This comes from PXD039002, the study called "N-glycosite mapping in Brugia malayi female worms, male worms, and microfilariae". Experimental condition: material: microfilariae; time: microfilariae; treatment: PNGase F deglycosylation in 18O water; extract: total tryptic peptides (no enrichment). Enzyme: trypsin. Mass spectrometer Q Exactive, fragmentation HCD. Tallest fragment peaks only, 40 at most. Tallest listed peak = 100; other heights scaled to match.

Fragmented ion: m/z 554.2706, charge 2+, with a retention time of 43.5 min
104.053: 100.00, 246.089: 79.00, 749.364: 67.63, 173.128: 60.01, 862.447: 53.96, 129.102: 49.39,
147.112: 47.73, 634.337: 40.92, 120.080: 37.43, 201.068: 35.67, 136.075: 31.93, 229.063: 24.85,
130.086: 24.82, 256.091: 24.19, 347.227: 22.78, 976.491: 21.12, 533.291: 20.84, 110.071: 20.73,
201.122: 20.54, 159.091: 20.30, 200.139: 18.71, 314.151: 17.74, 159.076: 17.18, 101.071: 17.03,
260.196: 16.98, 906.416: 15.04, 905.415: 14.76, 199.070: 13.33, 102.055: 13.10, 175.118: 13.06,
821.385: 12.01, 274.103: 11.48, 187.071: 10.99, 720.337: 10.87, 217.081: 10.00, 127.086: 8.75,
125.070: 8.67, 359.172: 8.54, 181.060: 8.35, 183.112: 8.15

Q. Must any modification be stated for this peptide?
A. No, there is none to report.

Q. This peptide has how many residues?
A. A total of 10 residues.

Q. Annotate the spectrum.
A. 104.05 is imm. M; 246.09 is b2; 749.36 is y7; 173.13 is SL-CO internal; 862.45 is y8; 129.10 is y1-H2O; 147.11 is y1; 634.34 is y6; 229.06 is b2-NH3; 130.09 is y1-NH3; 256.09 is DTG-H2O internal; 347.23 is y3; 976.49 is y9; 533.29 is y5; 201.12 is SL internal; 159.08 is TG internal; 260.20 is y2; 199.07 is DT-H2O internal; 102.06 is imm. E; 274.10 is DTG internal; 187.07 is GE internal; 217.08 is DT internal; 359.17 is b3; 183.11 is SL-H2O internal

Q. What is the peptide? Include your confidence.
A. MNIDTGESLK (confident)

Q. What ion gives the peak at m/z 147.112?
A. At m/z 147.112 the ion is y1, which denotes the last residue (K), charge 1+.